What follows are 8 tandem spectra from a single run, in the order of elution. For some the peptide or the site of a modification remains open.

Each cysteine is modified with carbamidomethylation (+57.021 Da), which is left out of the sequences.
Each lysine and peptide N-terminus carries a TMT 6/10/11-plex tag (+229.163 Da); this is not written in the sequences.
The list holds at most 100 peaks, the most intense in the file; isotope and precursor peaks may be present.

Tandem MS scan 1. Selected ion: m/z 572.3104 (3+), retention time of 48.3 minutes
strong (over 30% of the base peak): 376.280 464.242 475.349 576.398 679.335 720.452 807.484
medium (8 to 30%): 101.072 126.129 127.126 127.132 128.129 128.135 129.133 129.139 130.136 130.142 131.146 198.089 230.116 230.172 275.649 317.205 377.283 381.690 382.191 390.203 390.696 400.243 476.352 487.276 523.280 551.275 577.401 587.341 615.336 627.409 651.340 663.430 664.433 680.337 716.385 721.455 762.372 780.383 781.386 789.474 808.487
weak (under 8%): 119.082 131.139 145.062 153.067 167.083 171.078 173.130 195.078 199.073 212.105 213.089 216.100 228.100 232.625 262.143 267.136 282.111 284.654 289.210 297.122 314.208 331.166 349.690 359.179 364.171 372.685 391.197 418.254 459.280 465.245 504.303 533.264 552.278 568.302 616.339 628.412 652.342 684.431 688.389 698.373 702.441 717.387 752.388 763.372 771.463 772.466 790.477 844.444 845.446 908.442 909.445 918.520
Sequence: SM(ox)SQTQSGSTVK (99%)
Matched intensity: 78% | Bond coverage: 11 of 11 | Order not fixed by the main ion series: none
Peak identities: y1 = 376.280; y2 = 475.349; y3 = 576.398; y4 = 663.430; y5 = 720.452; y6 = 807.484; b1 = 317.205; b2 = 464.242; b3 = 551.275; b4 = 679.335; b5 = 780.383; b6 = 908.442; y5-H2O = 702.441; y6-H2O = 789.474; y7-NH3 = 918.520; b2-CH4SO = 400.243; b3-CH4SO = 487.276; b3-H2O = 533.264; b4-CH4SO = 615.336; b5-CH4SO = 716.385; b5-H2O = 762.372; b6-CH4SO = 844.444; a1 = 289.210; a3 = 523.280; a4 = 651.340; a5 = 752.388; internal SG = 145.062; internal SQ-H2O = 198.089; internal QT-H2O = 212.105; internal SQ = 216.100; internal QT = 230.116; imm(Q) = 101.072; tag ion = 230.172; reporter = 126.129; reporter = 127.126; reporter = 127.132; reporter = 128.129; reporter = 128.135; reporter = 129.133; reporter = 129.139; reporter = 130.136; reporter = 130.142; reporter = 131.139; reporter = 131.146; y1 isotope = 377.283; b2 isotope = 465.245; y2 isotope = 476.352; b3 isotope = 552.278; y3 isotope = 577.401; b4-CH4SO isotope = 616.339; a4 isotope = 652.342; y4 isotope = 664.433; b4 isotope = 680.337; b5-CH4SO isotope = 717.387; y5 isotope = 721.455; b5-H2O isotope = 763.372; b5 isotope = 781.386; y6-H2O isotope = 790.477; y6 isotope = 808.487; b6-CH4SO isotope = 845.446; b6 isotope = 909.445

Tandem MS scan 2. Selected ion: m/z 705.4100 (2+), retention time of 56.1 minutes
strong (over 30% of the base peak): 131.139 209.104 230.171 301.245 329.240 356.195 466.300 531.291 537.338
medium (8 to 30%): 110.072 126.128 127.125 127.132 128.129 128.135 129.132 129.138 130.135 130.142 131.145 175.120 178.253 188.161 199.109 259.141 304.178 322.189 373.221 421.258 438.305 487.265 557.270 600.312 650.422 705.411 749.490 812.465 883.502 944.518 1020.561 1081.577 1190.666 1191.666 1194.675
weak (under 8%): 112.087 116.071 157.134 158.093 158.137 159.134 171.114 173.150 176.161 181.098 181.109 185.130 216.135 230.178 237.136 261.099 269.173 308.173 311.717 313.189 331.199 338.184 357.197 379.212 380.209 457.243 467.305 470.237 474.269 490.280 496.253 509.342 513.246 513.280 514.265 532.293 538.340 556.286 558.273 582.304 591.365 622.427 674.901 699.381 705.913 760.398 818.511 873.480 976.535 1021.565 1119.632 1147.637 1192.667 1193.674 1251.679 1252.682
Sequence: not identified

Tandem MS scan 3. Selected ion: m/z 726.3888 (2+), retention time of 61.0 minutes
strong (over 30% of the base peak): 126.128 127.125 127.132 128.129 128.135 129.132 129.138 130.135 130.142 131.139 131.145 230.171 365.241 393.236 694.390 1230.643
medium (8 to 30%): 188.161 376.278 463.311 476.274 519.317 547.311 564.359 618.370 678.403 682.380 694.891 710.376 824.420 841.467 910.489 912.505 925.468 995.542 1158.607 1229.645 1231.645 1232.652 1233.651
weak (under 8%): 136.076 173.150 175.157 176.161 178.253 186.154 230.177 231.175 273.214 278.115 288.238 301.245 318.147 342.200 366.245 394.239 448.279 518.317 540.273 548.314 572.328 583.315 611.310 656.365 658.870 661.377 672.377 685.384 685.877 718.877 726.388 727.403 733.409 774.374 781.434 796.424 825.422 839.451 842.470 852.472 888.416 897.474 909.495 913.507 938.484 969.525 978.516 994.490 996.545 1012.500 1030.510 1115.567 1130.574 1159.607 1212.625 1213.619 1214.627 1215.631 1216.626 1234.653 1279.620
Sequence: YM(ox)AYNTSK (99%)
Matched intensity: 78% | Bond coverage: 7 of 7 | Order not fixed by the main ion series: none
Peak identities: y1 = 376.278; y2 = 463.311; y3 = 564.359; y4 = 678.403; y5 = 841.467; y6 = 912.505; b1 = 393.236; b2 = 540.273; b3 = 611.310; b4 = 774.374; b5 = 888.416; y4-NH3 = 661.377; y7-CH4SO = 995.542; b2-CH4SO = 476.274; b3-CH4SO = 547.311; b4-CH4SO = 710.376; b5-CH4SO = 824.420; b6-CH4SO = 925.468; b7-CH4SO = 1012.500; a1 = 365.241; a3 = 583.315; prec-CH4SO 2+ = 694.390; prec 2+ = 726.388; imm(Y) = 136.076; tag ion = 230.171; reporter = 126.128; reporter = 127.125; reporter = 127.132; reporter = 128.129; reporter = 128.135; reporter = 129.132; reporter = 129.138; reporter = 130.135; reporter = 130.142; reporter = 131.139; reporter = 131.145; tag ion isotope = 231.175; a1 isotope = 366.245; b1 isotope = 394.239; b3-CH4SO isotope = 548.314; prec-CH4SO 2+ isotope = 694.891; b5-CH4SO isotope = 825.422; y5 isotope = 842.470; y6 isotope = 913.507; y7-CH4SO isotope = 996.545

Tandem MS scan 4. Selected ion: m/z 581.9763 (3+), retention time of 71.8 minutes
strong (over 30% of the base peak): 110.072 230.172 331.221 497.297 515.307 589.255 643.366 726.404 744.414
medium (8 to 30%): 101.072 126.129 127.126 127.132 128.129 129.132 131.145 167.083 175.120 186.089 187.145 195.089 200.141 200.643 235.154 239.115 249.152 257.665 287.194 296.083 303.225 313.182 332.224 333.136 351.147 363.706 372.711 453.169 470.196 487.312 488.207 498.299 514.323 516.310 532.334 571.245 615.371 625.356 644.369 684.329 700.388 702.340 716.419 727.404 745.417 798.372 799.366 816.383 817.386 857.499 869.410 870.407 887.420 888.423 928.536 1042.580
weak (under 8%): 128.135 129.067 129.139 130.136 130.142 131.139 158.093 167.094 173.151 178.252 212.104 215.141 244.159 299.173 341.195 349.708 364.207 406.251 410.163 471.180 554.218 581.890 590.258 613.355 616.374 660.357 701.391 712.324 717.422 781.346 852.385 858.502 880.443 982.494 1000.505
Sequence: TPSQTLANLTH(ox)CR (75%)
Peak identities: y1 = 175.120; y3 = 488.207; y4 = 589.255; y5 = 702.340; y6 = 816.383; y7 = 887.420; y8 = 1000.505; b1 = 331.221; b3 = 515.307; b4 = 643.366; b5 = 744.414; b6 = 857.499; b7 = 928.536; b8 = 1042.580; y1-NH3 = 158.093; y3-H2O = 470.196; y3-NH3 = 471.180; y4-H2O = 571.245; y5-H2O = 684.329; y6-H2O = 798.372; y7-H2O = 869.410; y8-H2O = 982.494; b3-H2O = 497.297; b4-H2O = 625.356; b5-H2O = 726.404; a1 = 303.225; a3 = 487.312; a4 = 615.371; a5 = 716.419; internal AN = 186.089; internal TL-CO = 187.145; internal TL = 215.141; internal LAN = 299.173; imm(Q) = 101.072; imm(H) = 110.072; tag ion = 230.172; reporter = 126.129; reporter = 127.126; reporter = 127.132; reporter = 128.129; reporter = 128.135; reporter = 129.132; reporter = 129.139; reporter = 130.136; reporter = 130.142; reporter = 131.139; reporter = 131.145; b1 isotope = 332.224; b3-H2O isotope = 498.299; b3 isotope = 516.310; y4 isotope = 590.258; a4 isotope = 616.374; b4 isotope = 644.369; a5 isotope = 717.422; b5-H2O isotope = 727.404; b5 isotope = 745.417; y6 isotope = 817.386; b6 isotope = 858.502; y7-H2O isotope = 870.407; y7 isotope = 888.423

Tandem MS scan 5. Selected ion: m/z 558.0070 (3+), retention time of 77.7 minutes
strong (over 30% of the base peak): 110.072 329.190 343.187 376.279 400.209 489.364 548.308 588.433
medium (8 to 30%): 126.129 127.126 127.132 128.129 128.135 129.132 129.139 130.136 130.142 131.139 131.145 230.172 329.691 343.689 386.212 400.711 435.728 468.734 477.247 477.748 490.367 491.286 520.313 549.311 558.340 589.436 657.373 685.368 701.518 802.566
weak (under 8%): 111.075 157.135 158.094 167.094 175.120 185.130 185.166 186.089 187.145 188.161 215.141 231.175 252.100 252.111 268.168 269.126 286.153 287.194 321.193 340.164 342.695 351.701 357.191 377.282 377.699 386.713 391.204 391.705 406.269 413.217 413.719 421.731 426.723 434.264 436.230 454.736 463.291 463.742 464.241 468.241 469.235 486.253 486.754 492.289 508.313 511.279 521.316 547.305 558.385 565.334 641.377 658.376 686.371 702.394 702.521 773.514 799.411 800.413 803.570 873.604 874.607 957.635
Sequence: GFGGHNATIVLK (99%)
Matched intensity: 81% | Bond coverage: 11 of 11 | Order not fixed by the main ion series: none
Peak identities: y1 = 376.279; y2 = 489.364; y3 = 588.433; y4 = 701.518; y5 = 802.566; y6 = 873.604; b1 = 287.194; b2 = 434.264; b3 = 491.286; b4 = 548.308; b5 = 685.368; b5 2+ = 343.187; b6 = 799.411; b6 2+ = 400.209; b7 2+ = 435.728; b8 2+ = 486.253; b6-H2O 2+ = 391.204; b7-H2O 2+ = 426.723; b8-H2O 2+ = 477.247; a2 = 406.269; a3 = 463.291; a4 = 520.313; a5 = 657.373; internal NA-CO = 158.094; internal NA = 186.089; internal TI-CO = 187.145; internal TI = 215.141; internal HN = 252.111; imm(H) = 110.072; tag ion = 230.172; reporter = 126.129; reporter = 127.126; reporter = 127.132; reporter = 128.129; reporter = 128.135; reporter = 129.132; reporter = 129.139; reporter = 130.136; reporter = 130.142; reporter = 131.139; reporter = 131.145; imm(H) isotope = 111.075; tag ion isotope = 231.175; b5 2+ isotope = 343.689; y1 isotope = 377.282; b6-H2O 2+ isotope = 391.705; b6 2+ isotope = 400.711; b7 2+ isotope = 436.230; b8-H2O 2+ isotope = 477.748; b8 2+ isotope = 486.754; y2 isotope = 490.367; b3 isotope = 492.289; a4 isotope = 521.316; b4 isotope = 549.311; y3 isotope = 589.436; a5 isotope = 658.376; b5 isotope = 686.371; y4 isotope = 702.521; b6 isotope = 800.413; y5 isotope = 803.570; y6 isotope = 874.607

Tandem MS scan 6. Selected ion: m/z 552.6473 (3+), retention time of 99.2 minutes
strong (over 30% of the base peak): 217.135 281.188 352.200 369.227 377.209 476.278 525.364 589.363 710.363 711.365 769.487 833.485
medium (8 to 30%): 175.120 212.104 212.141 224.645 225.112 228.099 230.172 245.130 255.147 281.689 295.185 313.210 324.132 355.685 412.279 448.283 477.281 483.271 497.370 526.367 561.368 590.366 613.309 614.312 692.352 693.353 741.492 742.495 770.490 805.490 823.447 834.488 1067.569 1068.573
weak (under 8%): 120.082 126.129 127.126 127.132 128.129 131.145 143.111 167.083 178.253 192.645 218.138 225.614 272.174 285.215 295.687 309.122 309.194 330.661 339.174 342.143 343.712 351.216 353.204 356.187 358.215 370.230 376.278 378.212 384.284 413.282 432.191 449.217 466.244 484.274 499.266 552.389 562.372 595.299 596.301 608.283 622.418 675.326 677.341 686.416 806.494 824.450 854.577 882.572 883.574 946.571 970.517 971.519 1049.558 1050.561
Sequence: M(ox)VIPFLP(ox)NNPPR (65%)
Peak identities: y1 = 175.120; y2 = 272.174; y3 = 369.227; y4 = 483.271; y6 = 710.363; y6 2+ = 355.685; y7 = 823.447; y8 = 970.517; y9 = 1067.569; b1 = 377.209; b2 = 476.278; b3 = 589.363; b4 = 686.416; b5 = 833.485; b6 = 946.571; y2-NH3 = 255.147; y3-H2O = 351.216; y3-NH3 = 352.200; y4-NH3 = 466.244; b2-CH4SO = 412.279; b3-CH4SO = 525.364; b4-CH4SO = 622.418; b5-CH4SO = 769.487; b6-CH4SO = 882.572; a2 = 448.283; a3 = 561.368; a5 = 805.490; internal NP = 212.104; internal PF-CO = 217.135; internal P(ox)N = 228.099; internal PF = 245.130; internal P(ox)NN = 342.143; internal IPF = 358.215; imm(F) = 120.082; tag ion = 230.172; reporter = 126.129; reporter = 127.126; reporter = 127.132; reporter = 128.129; reporter = 131.145; internal PF-CO isotope = 218.138; y3-NH3 isotope = 353.204; y6 2+ isotope = 356.187; y3 isotope = 370.230; b1 isotope = 378.212; b2-CH4SO isotope = 413.282; b2 isotope = 477.281; y4 isotope = 484.274; b3-CH4SO isotope = 526.367; a3 isotope = 562.372; b3 isotope = 590.366; y6 isotope = 711.365; b5-CH4SO isotope = 770.490; a5 isotope = 806.494; y7 isotope = 824.450; b5 isotope = 834.488; b6-CH4SO isotope = 883.574; y8 isotope = 971.519; y9 isotope = 1068.573

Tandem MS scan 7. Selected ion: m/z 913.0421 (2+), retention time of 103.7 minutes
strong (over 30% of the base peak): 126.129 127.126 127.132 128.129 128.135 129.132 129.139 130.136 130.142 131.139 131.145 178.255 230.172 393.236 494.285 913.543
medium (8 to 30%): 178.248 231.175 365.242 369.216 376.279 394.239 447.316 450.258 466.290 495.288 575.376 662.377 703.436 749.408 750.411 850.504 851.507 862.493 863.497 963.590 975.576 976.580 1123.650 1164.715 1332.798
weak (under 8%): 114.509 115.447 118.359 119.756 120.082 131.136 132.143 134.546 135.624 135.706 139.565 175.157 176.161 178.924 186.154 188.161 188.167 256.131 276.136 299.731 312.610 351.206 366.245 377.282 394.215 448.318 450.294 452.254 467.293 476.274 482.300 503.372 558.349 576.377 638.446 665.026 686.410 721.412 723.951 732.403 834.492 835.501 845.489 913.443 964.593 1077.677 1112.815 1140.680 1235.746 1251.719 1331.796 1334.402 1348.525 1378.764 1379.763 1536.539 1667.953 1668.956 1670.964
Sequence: YTPASLIFQQAK (99%)
Matched intensity: 74% | Bond coverage: 10 of 11 | Order not fixed by the main ion series: P3-A4
Peak identities: y1 = 376.279; y2 = 447.316; y3 = 575.376; y4 = 703.436; y5 = 850.504; y6 = 963.590; y6 2+ = 482.300; y10 = 1331.796; b1 = 393.236; b2 = 494.285; b4 = 662.377; b5 = 749.408; b6 = 862.493; b7 = 975.576; b10 = 1378.764; y3-NH3 = 558.349; y4-NH3 = 686.410; b2-H2O = 476.274; a1 = 365.242; a2 = 466.290; a5 = 721.412; internal PAS = 256.131; internal FQ = 276.136; internal PASL = 369.216; imm(F) = 120.082; tag ion = 230.172; reporter = 126.129; reporter = 127.126; reporter = 127.132; reporter = 128.129; reporter = 128.135; reporter = 129.132; reporter = 129.139; reporter = 130.136; reporter = 130.142; reporter = 131.136; reporter = 131.139; reporter = 131.145; reporter isotope = 132.143; tag ion isotope = 231.175; a1 isotope = 366.245; y1 isotope = 377.282; b1 isotope = 394.239; y2 isotope = 448.318; a2 isotope = 467.293; b2 isotope = 495.288; y3 isotope = 576.377; b5 isotope = 750.411; b6 isotope = 863.497; y6 isotope = 964.593; b7 isotope = 976.580; b10 isotope = 1379.763

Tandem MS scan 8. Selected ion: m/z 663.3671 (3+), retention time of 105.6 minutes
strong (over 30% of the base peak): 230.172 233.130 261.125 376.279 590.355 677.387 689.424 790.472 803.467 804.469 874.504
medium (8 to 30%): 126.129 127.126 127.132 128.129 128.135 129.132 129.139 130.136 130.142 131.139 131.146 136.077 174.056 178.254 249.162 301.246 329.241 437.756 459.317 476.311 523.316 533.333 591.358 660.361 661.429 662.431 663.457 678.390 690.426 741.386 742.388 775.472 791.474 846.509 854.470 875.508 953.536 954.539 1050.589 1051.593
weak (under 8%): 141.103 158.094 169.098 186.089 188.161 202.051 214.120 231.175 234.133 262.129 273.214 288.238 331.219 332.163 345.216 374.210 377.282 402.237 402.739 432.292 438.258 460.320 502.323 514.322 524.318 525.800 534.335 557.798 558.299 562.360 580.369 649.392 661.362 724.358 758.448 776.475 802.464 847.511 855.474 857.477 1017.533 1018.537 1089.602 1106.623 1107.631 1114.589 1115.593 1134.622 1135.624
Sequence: VFGGVNAPYIW(diox)M(ox)K (90%)
Matched intensity: 90% | Bond coverage: 12 of 12 | Order not fixed by the main ion series: none
Peak identities: y1 = 376.279; y2 = 523.316; y3 = 741.386; y4 = 854.470; y5 = 1017.533; y6 = 1114.589; y6 2+ = 557.798; b1 = 329.241; b2 = 476.311; b3 = 533.333; b4 = 590.355; b5 = 689.424; b6 = 803.467; b7 = 874.504; b9 = 1134.622; y2-CH4SO = 459.317; y3-CH4SO = 677.387; y3-NH3 = 724.358; y4-CH4SO = 790.472; y5-CH4SO = 953.536; y6-CH4SO = 1050.589; y6-CH4SO 2+ = 525.800; b7-NH3 = 857.477; a1 = 301.246; a4 = 562.360; a5 = 661.429; a6 = 775.472; a7 = 846.509; a9 = 1106.623; internal AP-CO = 141.103; internal NA-CO = 158.094; internal AP = 169.098; internal NA = 186.089; internal VN = 214.120; internal PY-CO = 233.130; internal PY = 261.125; internal IW(diox) = 332.163; internal PYI = 374.210; imm(Y) = 136.077; tag ion = 230.172; reporter = 126.129; reporter = 127.126; reporter = 127.132; reporter = 128.129; reporter = 128.135; reporter = 129.132; reporter = 129.139; reporter = 130.136; reporter = 130.142; reporter = 131.139; reporter = 131.146; tag ion isotope = 231.175; internal PY-CO isotope = 234.133; internal PY isotope = 262.129; y1 isotope = 377.282; y2-CH4SO isotope = 460.320; y2 isotope = 524.318; b3 isotope = 534.335; y6 2+ isotope = 558.299; b4 isotope = 591.358; a5 isotope = 662.431; y3-CH4SO isotope = 678.390; b5 isotope = 690.426; y3 isotope = 742.388; a6 isotope = 776.475; y4-CH4SO isotope = 791.474; b6 isotope = 804.469; a7 isotope = 847.511; y4 isotope = 855.474; b7 isotope = 875.508; y5-CH4SO isotope = 954.539; y5 isotope = 1018.537; y6-CH4SO isotope = 1051.593; a9 isotope = 1107.631; y6 isotope = 1115.593; b9 isotope = 1135.624

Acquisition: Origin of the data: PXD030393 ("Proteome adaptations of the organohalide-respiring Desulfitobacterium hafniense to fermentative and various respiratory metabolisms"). Sample from Desulfitobacterium hafniense DCB-2. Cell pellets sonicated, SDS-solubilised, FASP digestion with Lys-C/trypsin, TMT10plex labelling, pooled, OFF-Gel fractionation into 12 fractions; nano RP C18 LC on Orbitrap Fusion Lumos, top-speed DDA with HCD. Recorded for this sample: strain: DCB-2; material: cells; extract: OFF-Gel peptide fraction; fraction: 12. Peptides were generated by digestion with trypsin. Instrument and fragmentation method: Orbitrap Fusion Lumos, HCD.